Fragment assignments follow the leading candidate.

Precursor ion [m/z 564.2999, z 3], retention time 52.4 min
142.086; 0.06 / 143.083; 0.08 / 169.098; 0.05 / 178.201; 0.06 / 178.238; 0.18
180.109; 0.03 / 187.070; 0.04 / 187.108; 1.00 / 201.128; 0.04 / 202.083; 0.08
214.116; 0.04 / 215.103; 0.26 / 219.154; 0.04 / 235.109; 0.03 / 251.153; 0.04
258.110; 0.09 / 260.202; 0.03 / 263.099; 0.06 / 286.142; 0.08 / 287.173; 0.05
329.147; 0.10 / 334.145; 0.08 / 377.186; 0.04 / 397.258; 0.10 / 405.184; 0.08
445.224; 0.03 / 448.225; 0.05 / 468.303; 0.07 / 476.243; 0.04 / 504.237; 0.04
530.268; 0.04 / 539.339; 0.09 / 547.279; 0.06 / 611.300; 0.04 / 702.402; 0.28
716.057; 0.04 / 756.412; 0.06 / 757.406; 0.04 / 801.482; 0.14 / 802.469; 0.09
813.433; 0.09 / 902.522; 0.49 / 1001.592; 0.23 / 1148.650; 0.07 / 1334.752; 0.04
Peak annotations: 260.202 = y2 +LK, 397.258 = y3 +H, 468.303 = y4 +A, 539.339 = y5 +A, 702.402 = y6 +Y, 801.482 = y7 +V, 902.522 = y8 +T, 1001.592 = y9 +V, 1148.650 = y10 +F, 215.103 = b2 +DV, 286.142 = b3 +A, 187.108 = a2, 143.083 = internal-AA, 235.109 = internal-YA, 251.153 = internal-HL, 258.110 = internal-AAD, 329.147 = internal-AAAD, 334.145 = internal-ADF, 405.184 = internal-AADF
Candidate: DVAAADFVTVYAAHLK - firm, 99%
Mods: none
Monoisotopic mass: 1689.8726 Da
Error: +3.1 ppm
Bond coverage: 11 of 15
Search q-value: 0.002
Protein match: Uncharacterized protein (I4F81_004242, A0ACC3BUE2)
Protein positions: 17-32
Measured neutral mass: 1689.878 Da
Order taken from the database: D1-V2, A4-D6, L15-K16

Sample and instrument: Taxonomy: Pyropia haitanensis. The sample: material: thalli; treatment: hydrated (control). Proteolytic enzyme: trypsin. Fragmentation: HCD; instrument: Orbitrap Fusion Lumos.